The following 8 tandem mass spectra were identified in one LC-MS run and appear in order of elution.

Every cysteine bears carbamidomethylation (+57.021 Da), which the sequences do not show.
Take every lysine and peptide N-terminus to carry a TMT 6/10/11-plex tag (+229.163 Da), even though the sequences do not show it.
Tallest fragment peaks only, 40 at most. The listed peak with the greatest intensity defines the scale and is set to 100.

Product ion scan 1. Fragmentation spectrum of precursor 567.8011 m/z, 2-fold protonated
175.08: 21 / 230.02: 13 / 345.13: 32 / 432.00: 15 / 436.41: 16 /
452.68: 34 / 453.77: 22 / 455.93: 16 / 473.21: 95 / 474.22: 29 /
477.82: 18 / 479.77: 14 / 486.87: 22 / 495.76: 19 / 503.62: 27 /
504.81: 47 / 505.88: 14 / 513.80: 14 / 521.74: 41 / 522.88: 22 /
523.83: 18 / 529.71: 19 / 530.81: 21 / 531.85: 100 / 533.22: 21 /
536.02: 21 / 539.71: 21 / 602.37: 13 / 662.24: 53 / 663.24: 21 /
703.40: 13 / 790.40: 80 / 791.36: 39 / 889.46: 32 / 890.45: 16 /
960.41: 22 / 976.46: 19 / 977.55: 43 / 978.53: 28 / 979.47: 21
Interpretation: DSTEAGVAR
Assignment confidence: 99%
Mods: only the fixed ones
Elemental formula: C43[13C]4H80N13[15N]O18
Matched intensity: 42%
Peak labels:
mz,ion
175.08,y(1)
473.21,y(5)
602.37,y(6)
703.40,y(7)
790.40,y(8)
533.22,b(3)
662.24,b(4)
889.46,b(7)
960.41,b(8)
345.13,y(3) or b(1)
474.22,y(5) isotope
663.24,b(4) isotope
791.36,y(8) isotope
890.45,b(7) isotope

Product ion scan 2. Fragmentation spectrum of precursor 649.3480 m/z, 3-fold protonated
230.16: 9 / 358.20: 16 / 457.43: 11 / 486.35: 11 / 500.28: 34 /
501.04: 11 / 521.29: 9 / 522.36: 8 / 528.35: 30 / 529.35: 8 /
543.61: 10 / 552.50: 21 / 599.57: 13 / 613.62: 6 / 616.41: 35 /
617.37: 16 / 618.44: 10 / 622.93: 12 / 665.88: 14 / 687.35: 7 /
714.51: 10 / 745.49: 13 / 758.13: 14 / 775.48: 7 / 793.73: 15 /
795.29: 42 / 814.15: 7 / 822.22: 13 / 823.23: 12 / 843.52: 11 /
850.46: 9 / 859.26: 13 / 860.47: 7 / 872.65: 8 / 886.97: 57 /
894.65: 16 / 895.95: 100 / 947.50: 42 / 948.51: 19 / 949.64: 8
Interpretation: QVAVSERPYAPSAGER
Assignment confidence: 99%
Mods: only the fixed ones
Elemental formula: C81[13C]4H137N24[15N]O27
Matched intensity: 53%
Peak labels:
mz,ion
616.41,y(6)
687.35,y(7)
850.46,y(8)
947.50,y(9)
552.50,y(10)^2+
745.49,y(14)^2+
795.29,y(15)^2+
358.20,b(1)
457.43,b(2)
528.35,b(3)
714.51,b(5)
843.52,b(6)
665.88,b(10)^2+
758.13,b(12)^2+
793.73,b(13)^2+
822.22,b(14)^2+
500.28,a(3) or b(7)^2+
529.35,b(3) isotope
617.37,y(6) isotope
948.51,y(9) isotope

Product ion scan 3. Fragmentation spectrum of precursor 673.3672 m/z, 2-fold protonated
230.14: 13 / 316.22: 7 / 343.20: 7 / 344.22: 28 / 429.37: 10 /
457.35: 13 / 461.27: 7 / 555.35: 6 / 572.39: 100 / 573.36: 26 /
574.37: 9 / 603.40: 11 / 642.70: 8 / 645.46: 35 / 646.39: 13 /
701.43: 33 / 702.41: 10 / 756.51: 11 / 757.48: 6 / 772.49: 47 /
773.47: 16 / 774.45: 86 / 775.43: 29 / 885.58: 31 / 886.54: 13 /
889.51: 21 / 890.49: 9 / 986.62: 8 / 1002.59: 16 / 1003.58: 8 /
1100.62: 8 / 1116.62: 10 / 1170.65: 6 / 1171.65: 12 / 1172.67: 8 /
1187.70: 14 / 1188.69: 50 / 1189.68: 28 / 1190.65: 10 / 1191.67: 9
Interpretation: NLDEAITNAR
Assignment confidence: 99%
Mods: only the fixed ones
Elemental formula: C53[13C]4H97N16[15N]O20
Matched intensity: 79%
Peak labels:
mz,ion
461.27,y(4)
574.37,y(5)
645.46,y(6)
774.45,y(7)
889.51,y(8)
1002.59,y(9)
344.22,b(1)
457.35,b(2)
572.39,b(3)
701.43,b(4)
772.49,b(5)
885.58,b(6)
986.62,b(7)
1100.62,b(8)
1171.65,b(9)
343.20,y(3)-NH3
756.51,y(7)-H2O
555.35,b(3)-NH3
316.22,a(1)
429.37,a(2)
573.36,b(3) isotope
646.39,y(6) isotope
702.41,b(4) isotope
773.47,b(5) isotope
775.43,y(7) isotope
886.54,b(6) isotope
890.49,y(8) isotope
1003.58,y(9) isotope
1172.67,b(9) isotope

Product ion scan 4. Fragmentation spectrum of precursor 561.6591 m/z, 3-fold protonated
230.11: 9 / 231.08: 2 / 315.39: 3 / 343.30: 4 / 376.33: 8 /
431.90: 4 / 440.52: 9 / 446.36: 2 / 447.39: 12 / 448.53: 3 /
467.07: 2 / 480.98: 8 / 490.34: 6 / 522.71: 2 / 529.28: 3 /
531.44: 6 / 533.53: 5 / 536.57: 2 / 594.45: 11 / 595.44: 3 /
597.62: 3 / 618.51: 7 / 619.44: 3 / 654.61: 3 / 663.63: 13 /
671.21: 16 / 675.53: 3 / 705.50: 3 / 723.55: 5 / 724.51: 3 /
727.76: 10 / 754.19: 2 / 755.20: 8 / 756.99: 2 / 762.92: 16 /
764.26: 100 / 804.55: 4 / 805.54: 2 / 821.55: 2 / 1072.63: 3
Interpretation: IFQGEREFAK
Assignment confidence: 99%
Mods: only the fixed ones
Elemental formula: C72[13C]8H125N17[15N]2O20
Matched intensity: 41%
Peak labels:
mz,ion
376.33,y(1)
447.39,y(2)
594.45,y(3)
723.55,y(4)
440.52,y(5)^2+
533.53,y(7)^2+
597.62,y(8)^2+
671.21,y(9)^2+
343.30,b(1)
490.34,b(2)
618.51,b(3)
675.53,b(4)
804.55,b(5)
480.98,b(6)^2+
654.61,b(9)^2+
705.50,y(4)-H2O
1072.63,b(7)-NH3
315.39,a(1)
448.53,y(2) isotope
595.44,y(3) isotope
619.44,b(3) isotope
724.51,y(4) isotope
805.54,b(5) isotope

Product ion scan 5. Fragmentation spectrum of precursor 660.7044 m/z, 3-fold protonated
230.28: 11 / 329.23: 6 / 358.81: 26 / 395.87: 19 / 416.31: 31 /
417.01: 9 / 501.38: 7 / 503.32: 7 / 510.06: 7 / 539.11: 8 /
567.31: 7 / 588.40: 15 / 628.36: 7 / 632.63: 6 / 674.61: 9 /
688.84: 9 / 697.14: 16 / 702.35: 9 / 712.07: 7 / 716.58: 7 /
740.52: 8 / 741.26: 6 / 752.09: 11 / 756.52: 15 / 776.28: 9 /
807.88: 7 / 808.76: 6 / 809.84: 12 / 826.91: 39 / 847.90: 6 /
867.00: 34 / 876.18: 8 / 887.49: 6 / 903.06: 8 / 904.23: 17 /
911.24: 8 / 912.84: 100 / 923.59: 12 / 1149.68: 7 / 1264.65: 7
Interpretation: VTASPAMFDDAKLR
Assignment confidence: 99%
Mods: only the fixed ones
Elemental formula: C82[13C]8H148N20[15N]2O25S
Matched intensity: 37%
Peak labels:
mz,ion
716.58,y(4)
358.81,y(4)^2+
416.31,y(5)^2+
697.14,y(10)^2+
740.52,y(11)^2+
776.28,y(12)^2+
826.91,y(13)^2+
329.23,b(1)
501.38,b(3)
588.40,b(4)
756.52,b(6)
887.49,b(7)
1149.68,b(9)
1264.65,b(10)
628.36,y(3)-NH3

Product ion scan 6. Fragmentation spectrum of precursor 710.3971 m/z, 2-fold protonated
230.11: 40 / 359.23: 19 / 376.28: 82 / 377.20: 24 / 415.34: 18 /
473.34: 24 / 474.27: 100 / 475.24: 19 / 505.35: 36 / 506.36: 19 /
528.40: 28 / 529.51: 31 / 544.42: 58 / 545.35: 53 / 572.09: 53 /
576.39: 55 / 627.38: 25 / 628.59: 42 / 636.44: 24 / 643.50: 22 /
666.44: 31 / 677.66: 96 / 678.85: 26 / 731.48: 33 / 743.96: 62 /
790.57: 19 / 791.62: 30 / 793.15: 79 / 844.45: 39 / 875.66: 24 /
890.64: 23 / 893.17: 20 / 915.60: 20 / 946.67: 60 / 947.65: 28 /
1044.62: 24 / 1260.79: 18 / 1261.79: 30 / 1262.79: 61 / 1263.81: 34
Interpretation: EDAWLAEK
Assignment confidence: 99%
Mods: only the fixed ones
Elemental formula: C59[13C]8H104N12[15N]2O19
Matched intensity: 37%
Peak labels:
mz,ion
376.28,y(1)
505.35,y(2)
576.39,y(3)
875.66,y(5)
946.67,y(6)
359.23,b(1)
474.27,b(2)
731.48,b(4)
844.45,b(5)
915.60,b(6)
1044.62,b(7) or y(7)-NH3
377.20,y(1) isotope
475.24,b(2) isotope
947.65,y(6) isotope

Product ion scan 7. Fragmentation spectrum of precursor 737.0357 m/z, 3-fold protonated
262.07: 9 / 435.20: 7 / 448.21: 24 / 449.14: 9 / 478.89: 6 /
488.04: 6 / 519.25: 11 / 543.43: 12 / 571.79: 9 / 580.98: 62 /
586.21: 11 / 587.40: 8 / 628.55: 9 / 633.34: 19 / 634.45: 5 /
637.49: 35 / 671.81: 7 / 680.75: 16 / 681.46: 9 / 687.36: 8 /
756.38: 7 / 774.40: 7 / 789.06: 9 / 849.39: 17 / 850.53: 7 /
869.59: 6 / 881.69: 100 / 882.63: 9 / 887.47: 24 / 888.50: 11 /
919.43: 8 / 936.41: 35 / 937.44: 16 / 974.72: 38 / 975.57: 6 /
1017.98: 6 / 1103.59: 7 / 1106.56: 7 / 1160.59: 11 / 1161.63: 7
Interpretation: QVETSLSEGLSESNAWSR
Assignment confidence: 99%
Mods: only the fixed ones
Elemental formula: C90[13C]4H150N25[15N]O35
Matched intensity: 90%
Peak labels:
mz,ion
262.07,y(2)
448.21,y(3)
519.25,y(4)
633.34,y(5)
849.39,y(7)
936.41,y(8)
1106.56,y(10)
586.21,b(3)
687.36,b(4)
774.40,b(5)
887.47,b(6)
1103.59,b(8)
1160.59,b(9)
580.98,b(9)^2+
637.49,b(10)^2+
680.75,b(11)^2+
789.06,b(13)^2+
881.69,b(15)^2+
974.72,b(16)^2+
1017.98,b(17)^2+
919.43,y(8)-NH3
756.38,b(5)-H2O
869.59,b(6)-H2O
571.79,b(9)-H2O^2+
628.55,b(10)-H2O^2+
671.81,b(11)-H2O^2+
449.14,y(3) isotope
634.45,y(5) isotope
850.53,y(7) isotope
888.50,b(6) isotope
937.44,y(8) isotope
1161.63,b(9) isotope

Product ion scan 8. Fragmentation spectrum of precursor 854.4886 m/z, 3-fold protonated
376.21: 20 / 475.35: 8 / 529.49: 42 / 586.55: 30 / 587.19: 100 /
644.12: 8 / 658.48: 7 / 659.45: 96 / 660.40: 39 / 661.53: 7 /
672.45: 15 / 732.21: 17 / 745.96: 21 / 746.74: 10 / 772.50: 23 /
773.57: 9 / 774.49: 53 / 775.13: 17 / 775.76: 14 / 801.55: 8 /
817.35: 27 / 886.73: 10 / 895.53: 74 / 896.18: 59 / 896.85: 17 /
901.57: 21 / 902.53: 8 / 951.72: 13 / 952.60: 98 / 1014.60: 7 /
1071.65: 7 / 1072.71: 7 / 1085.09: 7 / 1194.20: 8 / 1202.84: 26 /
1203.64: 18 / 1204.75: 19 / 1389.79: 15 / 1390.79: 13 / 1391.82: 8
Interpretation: GVAQKDDGGGFGIELPSVK
Assignment confidence: 99%
Mods: only the fixed ones
Elemental formula: C106[13C]12H192N25[15N]3O34
Matched intensity: 59%
Peak labels:
mz,ion
376.21,y(1)
475.35,y(2)
659.45,y(4)
772.50,y(5)
901.57,y(6)
1014.60,y(7)
1071.65,y(8)
1389.79,y(12)
529.49,b(6)^2+
587.19,b(7)^2+
644.12,b(9)^2+
672.45,b(10)^2+
745.96,b(11)^2+
774.49,b(12)^2+
895.53,b(14)^2+
801.55,y(14)-H2O^2+
886.73,b(14)-H2O^2+
660.40,y(4) isotope
773.57,y(5) isotope
902.53,y(6) isotope
1390.79,y(12) isotope

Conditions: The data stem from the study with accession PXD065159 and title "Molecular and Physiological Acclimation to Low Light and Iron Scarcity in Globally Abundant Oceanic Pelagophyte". Species: Pelagomonas calceolata. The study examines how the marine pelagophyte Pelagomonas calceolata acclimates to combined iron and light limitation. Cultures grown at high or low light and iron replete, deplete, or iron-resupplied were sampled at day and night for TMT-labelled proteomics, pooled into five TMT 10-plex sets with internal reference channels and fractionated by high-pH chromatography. Cell pellets lysed, proteins reduced, alkylated, trypsin digested, C18 desalted, TMT10plex labelled with pooled reference channels, five sets fractionated by high-pH C18 and analysed on an LTQ Orbitrap Velos. Sample details: strain: CCMP1756; material: cells; medium: Aquil synthetic seawater; mixed conditions: iron replete, deplete and resupply at high and low light, day and night, plus pooled reference; fraction: 4. Protease for the digest: trypsin. Acquired on LTQ Orbitrap Velos with CID. The fragment scans are low resolution (about ±0.5 m/z).